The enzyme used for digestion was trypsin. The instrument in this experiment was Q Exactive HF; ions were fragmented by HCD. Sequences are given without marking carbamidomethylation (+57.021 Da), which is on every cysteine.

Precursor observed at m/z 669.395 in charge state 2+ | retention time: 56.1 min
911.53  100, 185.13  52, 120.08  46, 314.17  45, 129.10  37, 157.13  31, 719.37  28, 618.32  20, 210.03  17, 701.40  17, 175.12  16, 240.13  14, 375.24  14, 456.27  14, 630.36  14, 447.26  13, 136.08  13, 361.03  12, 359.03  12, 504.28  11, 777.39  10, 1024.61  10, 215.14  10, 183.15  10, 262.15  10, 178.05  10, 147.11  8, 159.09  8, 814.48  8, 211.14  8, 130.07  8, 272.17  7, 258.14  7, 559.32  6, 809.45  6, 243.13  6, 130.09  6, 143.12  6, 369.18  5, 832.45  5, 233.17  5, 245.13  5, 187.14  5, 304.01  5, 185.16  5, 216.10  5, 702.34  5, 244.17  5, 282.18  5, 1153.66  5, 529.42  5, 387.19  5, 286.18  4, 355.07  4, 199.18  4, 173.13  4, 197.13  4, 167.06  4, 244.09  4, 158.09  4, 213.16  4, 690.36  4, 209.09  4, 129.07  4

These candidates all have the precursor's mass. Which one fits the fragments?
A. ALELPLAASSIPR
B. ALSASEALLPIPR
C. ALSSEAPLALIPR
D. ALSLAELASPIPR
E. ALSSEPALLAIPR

Option A. Matched ions (b and y): 12 for A, 4 for B, 4 for C, 4 for D and 4 for E.

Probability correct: 99%
What each peak is: a2 157.13, y1-NH3 158.09, y1 175.12, internal-LP-CO 183.15, b2 185.13, internal-LP 211.14, internal-LE-CO 215.14, internal-LE 243.13, y2 272.17, internal-PLA 282.18, a3 286.18, b3 314.17, y9^2 456.27, y5 559.32, y6 630.36, y7 701.40, y8 814.48, y9 911.53, y10 1024.61, y11 1153.66